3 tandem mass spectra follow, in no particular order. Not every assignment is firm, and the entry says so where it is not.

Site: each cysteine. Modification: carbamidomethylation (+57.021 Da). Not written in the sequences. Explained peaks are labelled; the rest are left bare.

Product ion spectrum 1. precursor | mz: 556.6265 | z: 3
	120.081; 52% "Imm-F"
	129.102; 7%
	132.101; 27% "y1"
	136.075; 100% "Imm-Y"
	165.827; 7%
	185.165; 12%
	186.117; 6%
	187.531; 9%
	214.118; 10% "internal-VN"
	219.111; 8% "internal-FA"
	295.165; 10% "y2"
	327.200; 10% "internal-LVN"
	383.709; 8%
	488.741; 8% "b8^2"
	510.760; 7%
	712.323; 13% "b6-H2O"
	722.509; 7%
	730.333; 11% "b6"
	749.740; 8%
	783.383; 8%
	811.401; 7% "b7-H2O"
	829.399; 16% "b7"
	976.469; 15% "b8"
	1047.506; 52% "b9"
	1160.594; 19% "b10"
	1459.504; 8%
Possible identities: {"ELDRDTVFALVNYI": "very strong"}

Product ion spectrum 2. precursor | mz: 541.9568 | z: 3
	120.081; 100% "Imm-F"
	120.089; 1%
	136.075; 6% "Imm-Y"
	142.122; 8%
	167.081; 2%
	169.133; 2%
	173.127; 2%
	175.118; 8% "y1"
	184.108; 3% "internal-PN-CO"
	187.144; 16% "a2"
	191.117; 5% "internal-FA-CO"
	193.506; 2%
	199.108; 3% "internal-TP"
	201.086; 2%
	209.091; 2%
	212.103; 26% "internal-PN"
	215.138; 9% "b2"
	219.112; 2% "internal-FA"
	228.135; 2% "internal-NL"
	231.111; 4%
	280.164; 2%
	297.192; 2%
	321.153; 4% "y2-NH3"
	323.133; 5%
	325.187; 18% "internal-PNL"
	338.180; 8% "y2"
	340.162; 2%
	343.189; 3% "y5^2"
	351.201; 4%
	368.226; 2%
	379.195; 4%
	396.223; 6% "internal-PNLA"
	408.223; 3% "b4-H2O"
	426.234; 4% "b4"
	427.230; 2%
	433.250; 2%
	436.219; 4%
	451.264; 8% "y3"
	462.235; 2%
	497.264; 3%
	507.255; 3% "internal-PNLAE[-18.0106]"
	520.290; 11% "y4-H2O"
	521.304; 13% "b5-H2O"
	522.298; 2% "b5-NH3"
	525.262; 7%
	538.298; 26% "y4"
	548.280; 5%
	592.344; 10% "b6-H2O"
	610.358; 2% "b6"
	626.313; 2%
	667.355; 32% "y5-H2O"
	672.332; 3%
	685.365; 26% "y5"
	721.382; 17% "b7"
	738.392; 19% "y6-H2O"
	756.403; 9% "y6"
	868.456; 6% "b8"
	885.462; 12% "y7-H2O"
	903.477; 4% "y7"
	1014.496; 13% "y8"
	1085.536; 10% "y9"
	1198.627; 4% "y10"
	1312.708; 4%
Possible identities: {"ITPNLAE[-18.0106]FAFSLYR": "moderate"}

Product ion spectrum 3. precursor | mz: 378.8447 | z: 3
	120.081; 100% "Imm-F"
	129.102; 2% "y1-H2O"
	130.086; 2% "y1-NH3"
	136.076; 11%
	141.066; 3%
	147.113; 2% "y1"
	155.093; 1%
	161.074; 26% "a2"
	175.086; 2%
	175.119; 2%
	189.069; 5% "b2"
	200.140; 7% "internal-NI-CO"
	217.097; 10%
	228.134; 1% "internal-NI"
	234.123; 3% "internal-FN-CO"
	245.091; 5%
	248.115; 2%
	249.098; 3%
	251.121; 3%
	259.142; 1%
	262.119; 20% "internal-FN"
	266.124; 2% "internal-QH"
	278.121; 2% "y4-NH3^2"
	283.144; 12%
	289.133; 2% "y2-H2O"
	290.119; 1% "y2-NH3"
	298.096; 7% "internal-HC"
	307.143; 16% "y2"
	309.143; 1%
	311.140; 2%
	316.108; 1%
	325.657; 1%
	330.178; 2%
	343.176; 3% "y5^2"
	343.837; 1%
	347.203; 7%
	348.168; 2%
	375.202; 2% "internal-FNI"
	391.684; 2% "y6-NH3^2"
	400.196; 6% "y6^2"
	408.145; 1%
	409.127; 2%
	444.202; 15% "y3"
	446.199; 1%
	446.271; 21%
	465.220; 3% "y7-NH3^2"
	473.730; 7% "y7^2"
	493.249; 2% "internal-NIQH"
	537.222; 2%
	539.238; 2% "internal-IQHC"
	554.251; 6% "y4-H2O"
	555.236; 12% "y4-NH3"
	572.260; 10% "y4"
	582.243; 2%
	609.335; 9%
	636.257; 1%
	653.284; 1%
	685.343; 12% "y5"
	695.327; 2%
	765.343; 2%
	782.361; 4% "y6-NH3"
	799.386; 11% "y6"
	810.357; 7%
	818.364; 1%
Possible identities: {"GMFNIQHCK": "very strong"}

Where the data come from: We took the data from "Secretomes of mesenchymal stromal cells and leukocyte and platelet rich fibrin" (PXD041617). The specimen is from Homo sapiens. Sample conditions: material: L-PRF conditioned medium; extract: conditioned medium, 3 kDa ultrafiltration. Peptides were produced with trypsin as the protease. Instrument and fragmentation method: LTQ Orbitrap Elite, HCD.